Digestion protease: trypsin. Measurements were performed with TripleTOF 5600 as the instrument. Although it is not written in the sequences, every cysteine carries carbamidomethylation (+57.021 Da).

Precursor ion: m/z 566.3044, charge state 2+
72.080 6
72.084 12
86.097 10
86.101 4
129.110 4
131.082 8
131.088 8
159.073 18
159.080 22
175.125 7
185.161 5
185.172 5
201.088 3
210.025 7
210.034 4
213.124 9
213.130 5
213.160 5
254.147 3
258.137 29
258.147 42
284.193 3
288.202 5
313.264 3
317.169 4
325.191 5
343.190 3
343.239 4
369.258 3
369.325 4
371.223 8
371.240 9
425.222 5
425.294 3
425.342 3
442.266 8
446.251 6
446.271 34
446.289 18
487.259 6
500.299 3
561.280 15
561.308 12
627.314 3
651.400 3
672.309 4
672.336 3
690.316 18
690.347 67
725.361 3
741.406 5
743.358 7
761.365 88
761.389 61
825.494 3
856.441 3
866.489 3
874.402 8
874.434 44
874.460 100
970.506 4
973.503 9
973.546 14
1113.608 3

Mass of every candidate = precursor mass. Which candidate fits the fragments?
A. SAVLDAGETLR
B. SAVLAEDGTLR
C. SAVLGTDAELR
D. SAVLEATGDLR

The answer is SAVLAEDGTLR, option B. Matched b and y ions per candidate: 7 for A, 11 for B, 6 for C and 7 for D.

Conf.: 99%
Identified fragments:
y8	874.460
y6	690.347
y7	761.389
b3	258.147
y4	446.271
y9	973.546
y5	561.308
imm. L/I	86.097
y3-18	371.240
a2	131.082
b5	442.266
b4	371.223
b8	743.358
imm. V	72.080
y2	288.202
VL internal	213.160
y6-18	672.336
AE internal	201.088
y8-18	856.441